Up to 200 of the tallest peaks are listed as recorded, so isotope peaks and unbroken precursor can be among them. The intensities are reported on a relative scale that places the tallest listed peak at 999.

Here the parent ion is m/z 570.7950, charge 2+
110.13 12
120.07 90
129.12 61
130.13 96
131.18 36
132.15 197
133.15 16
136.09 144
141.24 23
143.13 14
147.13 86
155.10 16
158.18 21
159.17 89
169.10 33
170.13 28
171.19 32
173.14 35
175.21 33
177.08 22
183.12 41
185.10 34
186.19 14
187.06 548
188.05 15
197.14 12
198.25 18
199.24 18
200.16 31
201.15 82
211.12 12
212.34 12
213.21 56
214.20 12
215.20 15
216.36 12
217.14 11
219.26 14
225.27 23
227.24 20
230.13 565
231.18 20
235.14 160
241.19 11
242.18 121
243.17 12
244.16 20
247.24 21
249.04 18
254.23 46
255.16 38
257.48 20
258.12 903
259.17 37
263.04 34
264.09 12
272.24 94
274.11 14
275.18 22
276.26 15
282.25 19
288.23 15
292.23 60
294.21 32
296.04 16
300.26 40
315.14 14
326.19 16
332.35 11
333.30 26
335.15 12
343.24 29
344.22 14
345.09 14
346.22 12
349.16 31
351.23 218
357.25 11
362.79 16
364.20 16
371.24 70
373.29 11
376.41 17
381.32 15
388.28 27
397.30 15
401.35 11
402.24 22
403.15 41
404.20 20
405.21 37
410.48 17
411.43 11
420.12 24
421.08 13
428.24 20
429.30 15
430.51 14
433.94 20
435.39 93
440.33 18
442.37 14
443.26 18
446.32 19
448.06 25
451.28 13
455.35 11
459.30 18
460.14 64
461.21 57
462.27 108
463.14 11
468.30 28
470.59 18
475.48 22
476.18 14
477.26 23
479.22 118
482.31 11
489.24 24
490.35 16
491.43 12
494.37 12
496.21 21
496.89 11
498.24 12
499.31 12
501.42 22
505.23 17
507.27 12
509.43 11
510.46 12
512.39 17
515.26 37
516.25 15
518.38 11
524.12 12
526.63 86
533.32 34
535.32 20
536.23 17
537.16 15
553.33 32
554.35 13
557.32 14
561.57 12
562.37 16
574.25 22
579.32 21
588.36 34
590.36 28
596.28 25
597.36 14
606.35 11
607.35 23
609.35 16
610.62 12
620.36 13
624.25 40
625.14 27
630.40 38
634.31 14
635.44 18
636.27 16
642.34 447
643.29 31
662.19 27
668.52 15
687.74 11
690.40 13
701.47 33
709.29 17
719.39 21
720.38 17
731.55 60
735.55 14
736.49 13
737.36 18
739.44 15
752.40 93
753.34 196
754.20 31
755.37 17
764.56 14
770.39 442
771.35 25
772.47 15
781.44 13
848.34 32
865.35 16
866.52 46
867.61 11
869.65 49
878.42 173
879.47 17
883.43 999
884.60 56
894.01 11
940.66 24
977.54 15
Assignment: AWLQYQGFK (prob. 0.50); or AWIQYQGFK (prob. 0.50)
The sequence fits with Ile and with Leu.
Observed mass: 1139.575 Da
Marked peaks for the leading candidate: 883.43 = y7 | 258.12 = b2 | 230.13 = a2 | 642.34 = y5 | 770.39 = y6 | 351.23 = y3 | 753.34 = y6-NH3 | 136.09 = imm(Y) | 479.22 = y4 | 462.27 = y4-NH3 | 130.13 = y1-NH3 | 752.40 = y6-H2O | 120.07 = imm(F) | 159.17 = imm(W) | 147.13 = y1 | 371.24 = b3 | 129.12 = y1-H2O | 884.60 = y7 M+1 | 294.21 = y2 | 754.20 = y6-NH3 M+1 | 643.29 = y5 M+1 | 343.24 = a3 | 771.35 = y6 M+1 | 463.14 = y4-NH3 M+1

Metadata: The biological material was derived from Salmonella phage SPN3US. Protease used: trypsin. Spectra were acquired on Orbitrap Fusion Lumos. Low-resolution MS/MS; allow 0.5 m/z on fragment masses.